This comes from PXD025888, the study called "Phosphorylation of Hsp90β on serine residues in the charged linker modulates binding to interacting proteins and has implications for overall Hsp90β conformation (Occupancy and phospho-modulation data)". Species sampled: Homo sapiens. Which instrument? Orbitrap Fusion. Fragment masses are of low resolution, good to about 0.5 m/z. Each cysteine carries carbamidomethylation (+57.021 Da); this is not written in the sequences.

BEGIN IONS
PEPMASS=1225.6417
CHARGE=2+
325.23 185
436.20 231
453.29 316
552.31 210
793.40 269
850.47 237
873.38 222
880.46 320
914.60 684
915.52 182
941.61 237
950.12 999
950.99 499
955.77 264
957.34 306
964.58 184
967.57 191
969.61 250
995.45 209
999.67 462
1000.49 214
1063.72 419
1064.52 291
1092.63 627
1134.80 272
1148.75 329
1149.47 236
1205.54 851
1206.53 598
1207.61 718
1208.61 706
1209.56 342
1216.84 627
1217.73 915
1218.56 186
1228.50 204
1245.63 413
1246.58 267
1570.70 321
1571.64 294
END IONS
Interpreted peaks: 325.23 y3 | 453.29 y4 | 552.31 y5 | 880.46 y8 | 995.45 y9 | 1245.63 y11 | 969.61 y17 2+ | 793.40 b7 | 1205.54 b11 | 1570.70 b14 | 850.47 b15 2+ | 914.60 b16 2+ | 950.12 b17 2+ | 999.67 b18 2+ | 1063.72 b19 2+ | 1148.75 b21 2+ | 436.20 y4-NH3 | 873.38 b8-NH3 | 1216.84 prec-H2O 2+ | 1206.53 b11 isotope | 1246.58 y11 isotope | 1571.64 b14 isotope
Ranking:
1) LAAQENR[+10.0083]PVTDHLDEQAVQGLK[+8.0142] [confident]
Theoretical neutral mass: 2449.2680 Da; Matched intensity: 57%; Bond coverage: 11 of 21; Species: Homo sapiens; Precursor neutral mass: 2449.269 Da